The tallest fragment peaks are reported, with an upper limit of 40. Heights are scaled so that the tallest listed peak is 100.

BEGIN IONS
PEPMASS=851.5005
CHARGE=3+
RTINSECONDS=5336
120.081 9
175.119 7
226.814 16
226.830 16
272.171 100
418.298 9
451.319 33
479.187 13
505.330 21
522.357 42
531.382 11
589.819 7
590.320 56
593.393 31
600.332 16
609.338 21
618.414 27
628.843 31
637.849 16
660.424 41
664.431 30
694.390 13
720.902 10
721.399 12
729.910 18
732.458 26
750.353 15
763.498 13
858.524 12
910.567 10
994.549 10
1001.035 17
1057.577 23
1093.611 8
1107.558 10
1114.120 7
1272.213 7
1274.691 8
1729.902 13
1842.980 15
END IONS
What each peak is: 451.319 (y1); 522.357 (y2); 593.393 (y3); 664.431 (y4); 763.498 (y5); 910.567 (y6); 418.298 (b1); 531.382 (b2); 660.424 (b3); 858.524 (b5); 1274.691 (b10); 505.330 (y2-NH3); 120.081 (immonium F)
Peptide: [TMTpro]-IIEPTSGNTGIALAFVAAAK[TMTpro]
Confidence: 0.85
Could also be: [TMTpro]-ILEPTSGNTGIALAFVAAAK[TMTpro] (0.10)
I/L variants: identical fragment masses.
Formula: C104[13C]14H196N24[15N]4O33 | Calculated mass: 2551.4871 Da | Precursor mass error: -2.9 ppm | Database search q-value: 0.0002 | From protein: cysteine synthase (Bd1710, Q6MMC6) | Species: Bdellovibrio bacteriovorus | Precursor neutral mass: 2551.480 Da
Likely also present: [TMTpro]-TVINFDNAIIAAGSRPIQLPFIPHEDPR, charge 4, m/z 852.22; its peaks: 175.119 (y1); 272.171 (y2); 618.414 (b3); 732.458 (b4); 750.353 (y6); 994.549 (b6); 1107.558 (y9)

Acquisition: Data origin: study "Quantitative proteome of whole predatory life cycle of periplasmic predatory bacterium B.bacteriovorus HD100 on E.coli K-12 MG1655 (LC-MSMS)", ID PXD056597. Sample source (organism): Bdellovibrio bacteriovorus HD100. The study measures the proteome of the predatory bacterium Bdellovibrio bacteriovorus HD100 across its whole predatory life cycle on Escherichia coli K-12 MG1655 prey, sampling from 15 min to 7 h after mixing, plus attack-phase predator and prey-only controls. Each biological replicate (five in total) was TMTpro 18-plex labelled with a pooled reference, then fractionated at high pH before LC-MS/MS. Conditions of this sample: strain: HD100 and K-12 MG1655; material: cell pellet; genotype: wild type; medium: Ca/HEPES buffer. The protease here was trypsin. The experiment used Orbitrap Fusion Lumos as its mass spectrometer.